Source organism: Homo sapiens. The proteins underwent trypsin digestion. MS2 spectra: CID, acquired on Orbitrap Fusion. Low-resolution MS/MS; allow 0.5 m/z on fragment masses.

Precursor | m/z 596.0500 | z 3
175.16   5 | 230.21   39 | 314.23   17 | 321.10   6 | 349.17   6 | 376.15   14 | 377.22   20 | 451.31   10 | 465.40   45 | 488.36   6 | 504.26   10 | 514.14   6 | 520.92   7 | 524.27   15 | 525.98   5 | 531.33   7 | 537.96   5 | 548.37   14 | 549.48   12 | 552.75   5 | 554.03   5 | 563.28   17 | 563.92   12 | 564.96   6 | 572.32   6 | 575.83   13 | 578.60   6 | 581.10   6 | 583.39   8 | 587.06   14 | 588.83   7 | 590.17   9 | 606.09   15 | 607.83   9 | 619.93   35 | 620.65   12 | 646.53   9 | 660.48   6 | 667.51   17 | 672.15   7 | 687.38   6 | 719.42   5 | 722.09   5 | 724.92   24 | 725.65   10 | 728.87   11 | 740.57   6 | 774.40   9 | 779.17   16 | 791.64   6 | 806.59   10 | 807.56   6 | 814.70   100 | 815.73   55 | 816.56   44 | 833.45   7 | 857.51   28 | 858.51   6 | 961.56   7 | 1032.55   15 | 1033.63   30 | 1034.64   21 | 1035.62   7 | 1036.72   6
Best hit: (tmt)-TLQK(tmt)PVLPLYR [0.99]
Modified residues: a TMT 6/10/11-plex tag on the N-terminus and a TMT 6/10/11-plex tag on K4; Elemental formula: C79[13C]8H146N18[15N]2O19; Share of listed intensity explained: 28%; Bonds covered: 10 of 10; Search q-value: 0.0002; Protein match: Dynamin-binding protein (DNMBP, Q6XZF7); Location: 470-480; Measured neutral mass: 1785.128 Da; Order not fixed by the main ion series: none
Fragment matches: 175.16 -> y(1) | 321.10 -> y(2)-NH3 | 451.31 -> y(3) | 465.40 -> b(4)(2+) | 514.14 -> b(5)(2+) | 531.33 -> y(4)-NH3 | 548.37 -> y(4) | 563.28 -> b(6)(2+) | 572.32 -> b(3) | 590.17 -> precursor-H2O(3+) | 607.83 -> y(8)(2+) | 619.93 -> b(7)(2+) | 672.15 -> y(9)(2+) | 724.92 -> b(9)(2+) | 728.87 -> y(10)(2+) | 806.59 -> b(10)(2+) | 857.51 -> y(7) | 858.51 -> y(7) M+1